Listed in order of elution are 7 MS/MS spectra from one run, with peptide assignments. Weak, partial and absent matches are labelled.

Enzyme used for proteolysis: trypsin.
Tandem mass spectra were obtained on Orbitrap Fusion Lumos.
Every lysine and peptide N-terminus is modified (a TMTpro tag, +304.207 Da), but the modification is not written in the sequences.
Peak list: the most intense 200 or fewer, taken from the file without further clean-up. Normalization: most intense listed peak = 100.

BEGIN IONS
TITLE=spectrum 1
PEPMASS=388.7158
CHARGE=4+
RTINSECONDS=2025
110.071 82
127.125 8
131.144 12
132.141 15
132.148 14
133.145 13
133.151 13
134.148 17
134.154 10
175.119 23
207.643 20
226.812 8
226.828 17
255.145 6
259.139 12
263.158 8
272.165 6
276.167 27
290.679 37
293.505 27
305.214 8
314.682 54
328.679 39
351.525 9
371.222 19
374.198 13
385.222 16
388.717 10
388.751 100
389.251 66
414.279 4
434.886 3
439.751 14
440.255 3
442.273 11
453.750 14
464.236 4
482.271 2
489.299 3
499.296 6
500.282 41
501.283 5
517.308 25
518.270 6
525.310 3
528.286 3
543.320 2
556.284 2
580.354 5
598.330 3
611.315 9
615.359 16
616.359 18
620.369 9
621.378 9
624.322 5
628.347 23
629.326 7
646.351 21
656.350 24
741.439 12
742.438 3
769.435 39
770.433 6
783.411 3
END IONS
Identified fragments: nothing assigned
Shortlist: no confident match

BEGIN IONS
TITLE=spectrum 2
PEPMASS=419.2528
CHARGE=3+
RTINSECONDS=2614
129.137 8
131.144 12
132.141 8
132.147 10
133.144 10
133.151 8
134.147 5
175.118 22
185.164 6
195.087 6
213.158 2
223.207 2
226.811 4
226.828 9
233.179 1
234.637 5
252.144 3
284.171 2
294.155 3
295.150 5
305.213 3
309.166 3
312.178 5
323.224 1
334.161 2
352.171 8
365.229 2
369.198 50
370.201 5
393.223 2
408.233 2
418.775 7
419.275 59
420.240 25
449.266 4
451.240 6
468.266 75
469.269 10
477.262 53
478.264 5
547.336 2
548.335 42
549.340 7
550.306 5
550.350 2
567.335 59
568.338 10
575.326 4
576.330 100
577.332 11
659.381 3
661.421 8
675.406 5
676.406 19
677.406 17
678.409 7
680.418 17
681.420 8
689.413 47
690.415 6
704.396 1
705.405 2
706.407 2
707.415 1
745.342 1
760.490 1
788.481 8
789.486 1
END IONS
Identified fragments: b3 = 576.330 | y4 = 468.266 | y5 = 567.335 | b2 = 477.262 | y3 = 369.198 | b4 = 689.413 | a3 = 548.335 | y1 = 175.118 | y6 = 680.418 | reporter = 131.144 | b3 iso1 = 577.332 | y5 iso1 = 568.338 | y4 iso1 = 469.269 | reporter = 133.144 | reporter = 132.147 | reporter = 133.151 | y3-NH3 = 352.171 | b5 = 788.481 | reporter = 132.141 | reporter = 129.137 | y6 iso1 = 681.420 | a4 = 661.421 | a3 iso1 = 549.340 | y4-NH3 = 451.240 | internal-GH = 195.087 | b4 iso1 = 690.415 | internal-VI-CO = 185.164 | y4^2 = 234.637 | y2-NH3 = 295.150 | reporter = 134.147 | y2 = 312.178 | b2 iso1 = 478.264 | y3 iso1 = 370.201 | y5-NH3 = 550.306 | a2 = 449.266 | internal-VGH = 294.155 | cleaved tag = 305.213 | internal-VI = 213.158 | internal-VVGH = 393.223 | y5^2 = 284.171 | b5 iso1 = 789.486 | a5 = 760.490
Shortlist:
- N[Deamidated]GVIVVGHR: 0.95
Mods: deamidation on N1
Calculated mass: 1254.7369 Da

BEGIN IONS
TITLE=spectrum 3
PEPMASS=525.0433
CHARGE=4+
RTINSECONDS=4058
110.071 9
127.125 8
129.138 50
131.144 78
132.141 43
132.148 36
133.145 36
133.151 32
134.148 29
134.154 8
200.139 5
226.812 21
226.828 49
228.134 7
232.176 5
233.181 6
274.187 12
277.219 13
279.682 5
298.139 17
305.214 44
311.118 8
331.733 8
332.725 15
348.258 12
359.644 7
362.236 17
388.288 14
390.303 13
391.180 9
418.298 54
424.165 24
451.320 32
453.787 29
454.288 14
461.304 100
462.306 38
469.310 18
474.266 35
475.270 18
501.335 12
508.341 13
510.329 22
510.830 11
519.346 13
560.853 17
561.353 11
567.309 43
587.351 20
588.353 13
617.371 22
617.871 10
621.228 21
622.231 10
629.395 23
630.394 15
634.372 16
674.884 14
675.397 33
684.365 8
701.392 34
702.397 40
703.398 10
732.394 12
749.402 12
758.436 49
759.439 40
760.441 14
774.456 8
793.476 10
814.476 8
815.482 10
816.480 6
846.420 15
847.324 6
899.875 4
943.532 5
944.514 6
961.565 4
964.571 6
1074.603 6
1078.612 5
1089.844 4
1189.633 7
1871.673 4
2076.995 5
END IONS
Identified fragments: reporter = 131.144 | b1 = 418.298 | reporter = 129.138 | cleaved tag = 305.214 | reporter = 132.141 | reporter = 132.148 | reporter = 133.145 | reporter = 133.151 | y5^2 = 453.787 | reporter = 134.148 | y8-H2O^2 = 617.371 | y6^2 = 510.329 | y7^2 = 560.853 | b3 = 634.372 | y3^2 = 332.725 | b5 = 846.420 | y5^2 iso1 = 454.288 | y9^2 = 674.884 | b2 = 519.346 | a1 = 390.303 | b4 = 749.402 | b2-H2O = 501.335 | y10^2 = 732.394 | y7^2 iso1 = 561.353 | y6^2 iso1 = 510.830 | y4 = 793.476 | y8-H2O^2 iso1 = 617.871 | reporter = 134.154 | reporter = 127.125
Shortlist:
- LTDDD[Dehydrated]MTIIEGKR: 0.85
Mods: dehydration on D5
Calculated mass: 2096.1433 Da

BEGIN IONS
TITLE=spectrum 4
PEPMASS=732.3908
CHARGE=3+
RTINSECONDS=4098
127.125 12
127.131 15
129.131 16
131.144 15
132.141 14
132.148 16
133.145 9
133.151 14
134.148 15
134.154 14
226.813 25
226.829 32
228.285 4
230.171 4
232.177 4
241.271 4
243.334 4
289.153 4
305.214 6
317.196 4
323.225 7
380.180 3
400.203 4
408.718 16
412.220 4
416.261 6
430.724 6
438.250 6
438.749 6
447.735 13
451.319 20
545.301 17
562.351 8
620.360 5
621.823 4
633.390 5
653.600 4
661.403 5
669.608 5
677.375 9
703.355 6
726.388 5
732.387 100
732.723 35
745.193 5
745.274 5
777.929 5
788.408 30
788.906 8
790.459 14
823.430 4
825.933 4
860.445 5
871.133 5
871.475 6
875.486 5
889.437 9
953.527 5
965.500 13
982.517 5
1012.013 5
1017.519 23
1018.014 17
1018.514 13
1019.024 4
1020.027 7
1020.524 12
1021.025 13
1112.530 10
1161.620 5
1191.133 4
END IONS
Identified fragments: parent^3 = 732.387 | parent^3 iso1 = 732.723 | y14^2 = 788.408 | y5 = 545.301 | reporter = 132.148 | reporter = 129.131 | y7^2 = 408.718 | reporter = 134.148 | reporter = 131.144 | reporter = 127.131 | reporter = 133.151 | b5 = 790.459 | reporter = 134.154 | reporter = 132.141 | reporter = 127.125 | y10-NH3 = 1112.530 | y16^2 = 889.437 | b4 = 677.375 | reporter = 133.145 | y14^2 iso1 = 788.906 | cleaved tag = 305.214 | y12^2 = 703.355 | y4 = 416.261 | b3 = 620.360 | b6 = 953.527 | parent-H2O^3 = 726.388 | b15^2 = 982.517 | y7-NH3^2 = 400.203 | y11^2 = 621.823 | b12^2 = 825.933
Shortlist:
- LSDGIYLPTDRN[Deamidated]EAIGR: 0.99
Mods: deamidation on N12
Calculated mass: 2194.1555 Da
Protein's organism: Bdellovibrio bacteriovorus

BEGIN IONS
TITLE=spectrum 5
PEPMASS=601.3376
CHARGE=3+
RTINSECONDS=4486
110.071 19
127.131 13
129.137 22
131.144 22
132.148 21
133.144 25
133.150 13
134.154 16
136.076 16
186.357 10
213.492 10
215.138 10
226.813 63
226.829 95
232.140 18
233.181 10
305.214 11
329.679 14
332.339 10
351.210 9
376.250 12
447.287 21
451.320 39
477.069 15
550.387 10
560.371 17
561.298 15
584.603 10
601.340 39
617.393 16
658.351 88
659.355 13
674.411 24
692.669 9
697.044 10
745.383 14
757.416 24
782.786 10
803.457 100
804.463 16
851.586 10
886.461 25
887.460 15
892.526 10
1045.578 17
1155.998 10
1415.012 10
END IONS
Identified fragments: b6 = 803.457 | y6 = 658.351 | parent^3 = 601.340 | y8 = 886.461 | reporter = 133.144 | b5 = 674.411 | y7 = 757.416 | reporter = 129.137 | reporter = 131.144 | b2 = 447.287 | reporter = 132.148 | y2 = 232.140 | b3 = 560.371 | b8 = 1045.578 | b6 iso1 = 804.463 | reporter = 134.154 | b4 = 617.393 | y5 = 561.298 | y8 iso1 = 887.460 | y6^2 = 329.679 | y6 iso1 = 659.355 | reporter = 133.150 | reporter = 127.131 | b1 = 376.250 | cleaved tag = 305.214 | internal-TL = 215.138
Shortlist:
- AALGGEIEVPTLDGR: 0.99
Mods: only the fixed ones
Calculated mass: 1800.9906 Da
Termini: one end was not made by the enzyme

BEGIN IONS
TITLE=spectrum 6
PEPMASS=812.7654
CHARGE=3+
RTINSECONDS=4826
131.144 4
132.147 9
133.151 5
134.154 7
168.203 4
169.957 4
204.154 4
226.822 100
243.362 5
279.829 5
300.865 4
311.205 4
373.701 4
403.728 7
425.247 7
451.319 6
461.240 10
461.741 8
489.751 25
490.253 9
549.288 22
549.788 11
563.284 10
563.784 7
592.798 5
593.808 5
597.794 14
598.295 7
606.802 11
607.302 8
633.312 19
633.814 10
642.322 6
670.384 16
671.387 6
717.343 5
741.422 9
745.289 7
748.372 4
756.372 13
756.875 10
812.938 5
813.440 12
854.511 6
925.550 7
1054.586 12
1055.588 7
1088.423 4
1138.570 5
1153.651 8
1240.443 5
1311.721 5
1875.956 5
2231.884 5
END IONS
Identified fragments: b7^2 = 489.751 | b10-H2O^2 = 633.312 | y6 = 670.384 | b9-H2O^2 = 597.794 | b12^2 = 756.372 | y10 = 1054.586 | b9^2 = 606.802 | b12^2 iso1 = 756.875 | b10-H2O^2 iso1 = 633.814 | b6^2 = 461.240 | b8^2 = 563.284 | reporter = 132.147 | y7 = 741.422 | b7^2 iso1 = 490.253 | b6^2 iso1 = 461.741 | y11 = 1153.651 | b9^2 iso1 = 607.302 | y9 = 925.550 | b9-H2O^2 iso1 = 598.295 | b8^2 iso1 = 563.784 | b5^2 = 403.728 | y10 iso1 = 1055.588 | reporter = 134.154 | y8 = 854.511 | y6 iso1 = 671.387 | b10^2 = 642.322 | y13 = 1311.721 | reporter = 133.151 | reporter = 131.144
Shortlist:
- GPLD[Dehydrated]HDGFSAVEAIAPGVIER: 0.75
- GPLDHD[Dehydrated]GFSAVEAIAPGVIER: 0.10
The site of the modification is ambiguous.

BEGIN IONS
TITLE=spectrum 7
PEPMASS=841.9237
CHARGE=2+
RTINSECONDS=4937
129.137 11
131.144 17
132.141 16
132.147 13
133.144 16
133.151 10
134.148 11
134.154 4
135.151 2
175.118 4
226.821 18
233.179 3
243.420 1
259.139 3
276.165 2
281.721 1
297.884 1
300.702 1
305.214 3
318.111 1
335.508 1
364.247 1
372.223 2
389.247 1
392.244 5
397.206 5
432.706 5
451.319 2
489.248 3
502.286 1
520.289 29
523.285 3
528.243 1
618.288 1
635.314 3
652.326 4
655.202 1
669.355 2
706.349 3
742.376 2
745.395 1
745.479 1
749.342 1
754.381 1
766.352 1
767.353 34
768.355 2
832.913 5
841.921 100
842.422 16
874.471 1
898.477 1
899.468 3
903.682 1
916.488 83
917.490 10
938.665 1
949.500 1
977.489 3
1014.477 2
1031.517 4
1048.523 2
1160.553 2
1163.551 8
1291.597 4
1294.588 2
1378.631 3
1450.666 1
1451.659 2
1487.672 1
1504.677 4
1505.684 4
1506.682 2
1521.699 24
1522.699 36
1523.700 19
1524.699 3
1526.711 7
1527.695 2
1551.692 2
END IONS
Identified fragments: parent^2 = 841.921 | y8 = 916.488 | b4 = 767.353 | y4 = 520.289 | reporter = 131.144 | parent^2 iso1 = 842.422 | reporter = 133.144 | reporter = 132.141 | reporter = 132.147 | reporter = 134.148 | reporter = 129.137 | reporter = 133.151 | y8 iso1 = 917.490 | b8 = 1163.551 | internal-DPIA = 397.206 | b1 = 392.244 | parent-H2O^2 = 832.913 | y9 = 1031.517 | b3 = 652.326 | y1 = 175.118 | reporter = 134.154 | y11 = 1291.597 | y5 = 635.314 | y2-NH3 = 259.139 | b6 = 977.489 | y6 = 706.349 | b2 = 523.285 | y8-NH3 = 899.468 | cleaved tag = 305.214 | b9 = 1294.588 | reporter = 135.151 | y10 = 1160.553 | b7 = 1048.523 | y3-NH3 = 372.223 | b4 iso1 = 768.355 | y2 = 276.165 | y5-NH3 = 618.288 | a6 = 949.500 | y3 = 389.247 | y8-H2O = 898.477 | b4-H2O = 749.342 | internal-ADM = 318.111 | a1 = 364.247 | internal-PIADM = 528.243
Shortlist:
- SMQ[Deamidated]DPIADMLTR: 0.99
Mods: deamidation on Q3
Calculated mass: 1681.8340 Da